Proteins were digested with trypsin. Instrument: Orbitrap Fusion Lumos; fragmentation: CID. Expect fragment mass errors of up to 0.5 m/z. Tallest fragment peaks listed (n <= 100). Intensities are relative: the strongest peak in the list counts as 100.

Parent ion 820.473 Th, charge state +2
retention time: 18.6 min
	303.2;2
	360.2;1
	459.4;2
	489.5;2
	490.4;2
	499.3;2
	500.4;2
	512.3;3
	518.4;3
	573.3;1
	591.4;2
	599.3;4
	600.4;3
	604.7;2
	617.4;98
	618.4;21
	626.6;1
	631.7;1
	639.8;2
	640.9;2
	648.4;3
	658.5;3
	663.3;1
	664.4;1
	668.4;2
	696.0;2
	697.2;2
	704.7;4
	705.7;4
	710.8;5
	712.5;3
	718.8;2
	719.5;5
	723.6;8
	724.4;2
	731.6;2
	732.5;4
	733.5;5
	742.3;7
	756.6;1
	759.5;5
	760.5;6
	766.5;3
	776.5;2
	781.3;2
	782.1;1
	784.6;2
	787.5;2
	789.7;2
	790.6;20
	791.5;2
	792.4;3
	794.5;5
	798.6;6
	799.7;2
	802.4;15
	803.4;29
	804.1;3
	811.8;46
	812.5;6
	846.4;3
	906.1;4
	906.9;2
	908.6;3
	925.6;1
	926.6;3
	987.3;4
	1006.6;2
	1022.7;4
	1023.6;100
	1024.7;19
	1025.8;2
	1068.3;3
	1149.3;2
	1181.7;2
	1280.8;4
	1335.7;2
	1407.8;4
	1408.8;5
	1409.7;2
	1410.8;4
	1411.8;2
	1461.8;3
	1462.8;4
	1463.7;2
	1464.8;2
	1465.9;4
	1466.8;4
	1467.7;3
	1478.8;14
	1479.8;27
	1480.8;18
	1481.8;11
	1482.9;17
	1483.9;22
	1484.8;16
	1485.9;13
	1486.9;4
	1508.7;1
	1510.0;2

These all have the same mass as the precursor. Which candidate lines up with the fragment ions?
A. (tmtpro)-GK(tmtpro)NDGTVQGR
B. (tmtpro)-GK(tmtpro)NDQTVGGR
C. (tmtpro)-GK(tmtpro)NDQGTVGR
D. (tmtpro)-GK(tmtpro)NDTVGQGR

(tmtpro)-GK(tmtpro)NDGTVQGR, choice A.

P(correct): 99%
Fragment assignments: b(4) 1023.6, y(6) 617.4, parent-H2O^2+ 811.8, y(6) 13C 618.4, b(4) 13C 1024.7, b(2) 794.5, b(8) 1408.8, b(9) 1465.9, y(6)-H2O 599.3, y(7) 732.5, b(7) 1280.8, b(9) 13C 1466.8, a(2) 766.5, b(3) 908.6, y(8) 846.4, b(6) 1181.7, b(8) 13C 1409.7